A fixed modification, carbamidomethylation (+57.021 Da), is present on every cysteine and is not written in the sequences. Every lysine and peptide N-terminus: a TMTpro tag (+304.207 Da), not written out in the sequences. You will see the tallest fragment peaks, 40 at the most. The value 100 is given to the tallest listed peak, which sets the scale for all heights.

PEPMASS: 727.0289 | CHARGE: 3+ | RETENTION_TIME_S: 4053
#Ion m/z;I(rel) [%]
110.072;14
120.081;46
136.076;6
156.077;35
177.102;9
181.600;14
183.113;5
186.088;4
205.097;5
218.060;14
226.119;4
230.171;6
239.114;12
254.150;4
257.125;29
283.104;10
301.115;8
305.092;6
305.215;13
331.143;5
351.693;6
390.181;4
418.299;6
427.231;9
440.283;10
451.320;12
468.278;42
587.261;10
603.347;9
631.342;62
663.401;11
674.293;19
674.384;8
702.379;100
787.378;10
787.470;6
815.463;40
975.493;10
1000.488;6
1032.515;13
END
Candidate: YYALCGFGGVLSCGLTH
ID confidence: confident, 99%
PTMs: only the fixed ones
Chemical formula: C92[13C]7H148N22[15N]2O27S2
Mass error: +3.9 ppm
Cleavages seen: 13 of 16
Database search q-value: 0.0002
From protein: Solute carrier family 25 member 3 (Slc25a3, Q8VEM8)
Position in protein: 59-75
Specificity: one end was not made by the enzyme
Fragment matches: 702.379 -> b3, 631.342 -> b2, 120.081 -> immonium F, 468.278 -> b1, 815.463 -> b4, 156.077 -> y1, 257.125 -> y2, 674.293 -> y6, 110.072 -> immonium H, 218.060 -> internal CG, 1032.515 -> b6, 305.215 -> whole tag, 239.114 -> y2-H2O, 440.283 -> a1, 787.378 -> y7, 975.493 -> b5, 587.261 -> y5, 603.347 -> a2, 427.231 -> y4, 177.102 -> internal GF-CO, 674.384 -> a3, 305.092 -> internal SCG, 787.470 -> a4, 136.076 -> immonium Y, 1000.488 -> y10, 205.097 -> internal GF, 331.143 -> internal LCG

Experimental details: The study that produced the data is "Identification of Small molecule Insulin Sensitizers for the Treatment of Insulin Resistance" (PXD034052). Sample organism: Mus musculus. The sample: multiplex: pooled TMTpro-16plex channels of mixed experimental conditions. Cleavage enzyme: trypsin. Instrument used: Orbitrap Eclipse. Fragmentation used: HCD.